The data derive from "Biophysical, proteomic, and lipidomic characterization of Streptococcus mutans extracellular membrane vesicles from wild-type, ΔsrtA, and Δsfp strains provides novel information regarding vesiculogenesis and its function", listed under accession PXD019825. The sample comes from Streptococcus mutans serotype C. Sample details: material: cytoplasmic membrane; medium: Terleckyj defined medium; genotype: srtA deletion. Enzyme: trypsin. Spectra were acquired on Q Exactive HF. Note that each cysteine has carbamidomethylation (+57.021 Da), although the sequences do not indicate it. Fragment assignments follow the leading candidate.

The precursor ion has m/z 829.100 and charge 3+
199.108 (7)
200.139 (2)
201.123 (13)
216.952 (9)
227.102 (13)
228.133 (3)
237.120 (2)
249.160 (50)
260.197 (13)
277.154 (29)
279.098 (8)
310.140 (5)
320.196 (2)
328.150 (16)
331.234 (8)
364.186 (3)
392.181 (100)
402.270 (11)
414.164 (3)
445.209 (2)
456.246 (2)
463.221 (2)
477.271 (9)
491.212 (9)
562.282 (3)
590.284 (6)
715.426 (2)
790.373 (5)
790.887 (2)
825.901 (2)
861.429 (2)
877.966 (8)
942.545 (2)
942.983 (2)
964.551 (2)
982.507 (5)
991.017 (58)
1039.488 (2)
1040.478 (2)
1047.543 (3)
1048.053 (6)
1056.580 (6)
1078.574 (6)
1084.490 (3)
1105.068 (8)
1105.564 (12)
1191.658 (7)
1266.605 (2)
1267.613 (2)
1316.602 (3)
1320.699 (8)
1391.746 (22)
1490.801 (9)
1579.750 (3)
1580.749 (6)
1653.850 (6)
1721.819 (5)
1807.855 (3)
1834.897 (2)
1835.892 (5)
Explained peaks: 260.197: y2, 331.234: y3, 402.270: y4, 964.551: y9, 1078.574: y10, 1191.658: y11, 1320.699: y12, 1391.746: y13, 1490.801: y14, 1653.850: y15, 877.966: y16^2, 991.017: y18^2, 1047.543: y19^2, 1105.068: y20^2, 277.154: b2, 392.181: b3, 982.507: y18-NH3^2, 249.160: a2, 364.186: a3, 199.108: internal-PE-CO, 200.139: internal-LN-CO, 227.102: internal-PE, 228.133: internal-LN, 279.098: internal-YD, 310.140: internal-PET-H2O, 328.150: internal-PET, 463.221: internal-YVAE, 491.212: internal-PETY, 590.284: internal-PETYV, 1048.053: y19^2 isotope, 1105.564: y20^2 isotope
Candidate: LYDIPETYVAELNLNALEAALK, carrying a sodium ion in place of a proton (+21.982 Da) at an undetermined site
Certainty: 0.90
Runners-up: none found
Protein's organism: Streptococcus mutans; Measured neutral mass: 2484.278 Da